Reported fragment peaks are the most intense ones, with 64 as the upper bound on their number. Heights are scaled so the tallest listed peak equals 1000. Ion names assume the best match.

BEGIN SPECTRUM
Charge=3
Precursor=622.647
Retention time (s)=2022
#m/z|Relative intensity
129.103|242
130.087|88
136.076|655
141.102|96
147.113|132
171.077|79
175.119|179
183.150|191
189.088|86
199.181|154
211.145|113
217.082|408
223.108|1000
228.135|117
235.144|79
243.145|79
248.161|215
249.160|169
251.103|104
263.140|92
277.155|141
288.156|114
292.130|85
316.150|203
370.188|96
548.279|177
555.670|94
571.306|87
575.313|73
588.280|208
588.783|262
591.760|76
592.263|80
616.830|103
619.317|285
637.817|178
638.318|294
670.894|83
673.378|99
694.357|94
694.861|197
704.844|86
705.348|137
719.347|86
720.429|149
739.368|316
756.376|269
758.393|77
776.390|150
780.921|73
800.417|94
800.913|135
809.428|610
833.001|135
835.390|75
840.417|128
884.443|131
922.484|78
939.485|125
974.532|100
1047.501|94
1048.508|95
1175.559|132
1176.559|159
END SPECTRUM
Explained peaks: 175.119 is y1 +R, 548.279 is y5, 619.317 is y6 +A, 756.376 is y7 +H, 884.443 is y8 +Q, 1047.501 is y9 +Y, 637.817 is y12++ +IGG, 694.357 is y13++ +L, 217.082 is b2 +TD, 316.150 is b3 +V, 189.088 is a2, 288.156 is a3, 228.135 is int. IGG, 136.076 is Y immonium, 1048.508 is y9 M+1
Best hit: TDVYLIGGYQHASGTQR
How sure: 99%
Alternatives: none close
Elemental formula: C81H124N24O27 | Monoisotopic mass: 1864.9068 Da | Bonds covered: 10 of 16

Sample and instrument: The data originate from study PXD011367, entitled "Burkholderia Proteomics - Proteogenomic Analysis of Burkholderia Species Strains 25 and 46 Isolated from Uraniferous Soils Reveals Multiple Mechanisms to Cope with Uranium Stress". Species: Burkholderia sp. H5.7(2011). The proteins underwent trypsin digestion. The spectra were recorded on Q Exactive.